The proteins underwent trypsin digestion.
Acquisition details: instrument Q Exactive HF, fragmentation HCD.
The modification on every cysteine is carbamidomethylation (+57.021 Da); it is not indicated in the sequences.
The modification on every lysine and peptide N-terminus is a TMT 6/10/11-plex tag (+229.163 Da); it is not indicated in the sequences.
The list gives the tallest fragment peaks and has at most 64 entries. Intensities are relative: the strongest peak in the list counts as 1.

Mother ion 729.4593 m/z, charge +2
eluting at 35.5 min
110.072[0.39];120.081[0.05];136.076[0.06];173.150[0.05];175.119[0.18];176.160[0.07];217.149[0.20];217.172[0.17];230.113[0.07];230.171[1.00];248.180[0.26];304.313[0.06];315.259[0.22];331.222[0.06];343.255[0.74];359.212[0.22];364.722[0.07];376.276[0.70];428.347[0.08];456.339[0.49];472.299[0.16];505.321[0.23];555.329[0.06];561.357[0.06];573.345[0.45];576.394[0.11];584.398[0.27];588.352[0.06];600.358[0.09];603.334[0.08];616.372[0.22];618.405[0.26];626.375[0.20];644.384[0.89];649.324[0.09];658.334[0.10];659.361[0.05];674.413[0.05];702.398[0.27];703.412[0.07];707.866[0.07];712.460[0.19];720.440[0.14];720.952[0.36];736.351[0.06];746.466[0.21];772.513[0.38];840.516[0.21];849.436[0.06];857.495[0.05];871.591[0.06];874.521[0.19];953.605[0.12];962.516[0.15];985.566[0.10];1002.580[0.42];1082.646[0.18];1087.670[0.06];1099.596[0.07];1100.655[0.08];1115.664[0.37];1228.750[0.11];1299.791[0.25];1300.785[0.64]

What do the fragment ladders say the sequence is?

Precursor m/z = 729.4593, charge = 2+, neutral mass = 1456.904 Da.

y series, read from the C-terminus, starting from water plus a proton (19.018):
y1 376.276: +357.258 = K(+229.16)
y2 505.321: +129.045 = E
y3 618.405: +113.084 = L/I
y4 746.466: +128.061 = Q
y5 874.521: +128.055 = Q
y6 1002.580: +128.059 = Q
y7 1115.664: +113.084 = L/I
Remaining mass between the last y ion and MH+: 342.25 = L/I with the terminal +229.16

b ions: N-terminus first, starting mass one proton (1.007):
b1 343.255: +342.248 = L/I with the terminal +229.16
b2 456.339: +113.084 = L/I
b3 584.398: +128.059 = Q
b4 712.460: +128.062 = Q
b5 840.516: +128.056 = Q
b6 953.605: +113.089 = L/I
b7 1082.646: +129.041 = E
What remains between the final b ion and the whole peptide (MH+, less water)? 357.25 = K(+229.16)

Peptide match LIQQQLEK; calc. mass 1456.902 Da. Caveat: nothing in these steps tells L from I.

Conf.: 0.99
Annotated peaks:
m/z 230.171: cleaved tag
m/z 343.255: b1
m/z 376.276: y1
m/z 456.339: b2
m/z 1002.580: y6
m/z 1115.664: y7
m/z 720.952: precursor-NH3++
m/z 584.398: b3
m/z 618.405: y3
m/z 505.321: y2
m/z 315.259: a1
m/z 840.516: b5
m/z 746.466: y4
m/z 712.460: b4
m/z 874.521: y5
m/z 1082.646: b7
m/z 953.605: b6
m/z 428.347: a2
m/z 857.495: y5-NH3
Probably co-isolated: SAASGVPYHSEVPVSLK (3+, m/z 729.41): y3 576.394, b5 603.334, b6 702.398, y5 772.513, b8 962.516